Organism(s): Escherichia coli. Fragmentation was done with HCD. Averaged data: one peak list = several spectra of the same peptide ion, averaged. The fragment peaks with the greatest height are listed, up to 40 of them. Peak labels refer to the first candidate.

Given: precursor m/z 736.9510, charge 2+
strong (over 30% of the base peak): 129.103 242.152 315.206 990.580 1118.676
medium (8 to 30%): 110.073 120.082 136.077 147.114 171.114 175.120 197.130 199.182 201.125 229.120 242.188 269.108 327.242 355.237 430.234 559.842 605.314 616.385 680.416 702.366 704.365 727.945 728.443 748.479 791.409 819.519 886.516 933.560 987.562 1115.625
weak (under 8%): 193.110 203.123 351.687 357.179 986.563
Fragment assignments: 175.120 [y1 +R]; 748.479 [y6]; 819.519 [y7 +A]; 933.560 [y8 +N]; 990.580 [y9 +G]; 1118.676 [y10 +K]; 559.842 [y10(2+)]; 616.385 [y11(2+) +L]; 680.416 [y13(2+) +GA]; 171.114 [b2 +LG]; 242.152 [b3 +A]; 355.237 [b4 +L]; 327.242 [a4]; 727.945 [parent-H2O(2+)]; 728.443 [parent-NH3(2+)]; 242.188 [int(LK)]; 120.082 [immonium F]
Peptide: LGALKGNAFTLVLR, confident
PTMs: none | Matched intensity: 56% | Taxon: Escherichia coli | Order not fixed by the main ion series: F9-L13